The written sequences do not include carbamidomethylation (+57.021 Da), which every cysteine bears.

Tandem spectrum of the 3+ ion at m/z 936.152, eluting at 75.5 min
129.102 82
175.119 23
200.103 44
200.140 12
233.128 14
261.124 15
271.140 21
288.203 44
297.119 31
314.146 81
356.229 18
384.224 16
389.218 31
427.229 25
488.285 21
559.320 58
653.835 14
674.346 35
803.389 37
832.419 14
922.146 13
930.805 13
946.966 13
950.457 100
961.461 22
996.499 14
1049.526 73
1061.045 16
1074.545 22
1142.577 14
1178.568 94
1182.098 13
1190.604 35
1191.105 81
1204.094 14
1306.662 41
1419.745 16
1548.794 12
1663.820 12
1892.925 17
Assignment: AKNLPYKVTQDELKEVFEDAAEIR - 90%
Modified residues: none
Formula: C125H200N32O41
Share of listed intensity explained: 68%
Bond coverage: 17 of 23
Observed mass: 2805.434 Da
Peak labels: 175.119 y1, 200.140 b2, 233.128 int. PY-CO, 261.124 int. PY, 288.203 y2, 356.229 int. KNL, 389.218 int. PYK, 488.285 y4, 559.320 y5, 653.835 y11++, 674.346 y6, 803.389 y7, 832.419 y14++, 946.966 y16++, 950.457 y8, 996.499 y17++, 1049.526 y9, 1178.568 y10, 1182.098 y20-NH3++, 1190.604 y20++, 1191.105 y20++ isotope, 1306.662 y11, 1419.745 y12, 1548.794 y13, 1663.820 y14, 1892.925 y16

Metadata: The material is from Homo sapiens. The sample: clinical group: histologically normal; time: adult; material: natural killer cells; extract: basic reversed-phase peptide fractionation; method: basic reversed-phase fractionation, LTQ Orbitrap Elite; fraction: 11. Precursors were fragmented using HCD.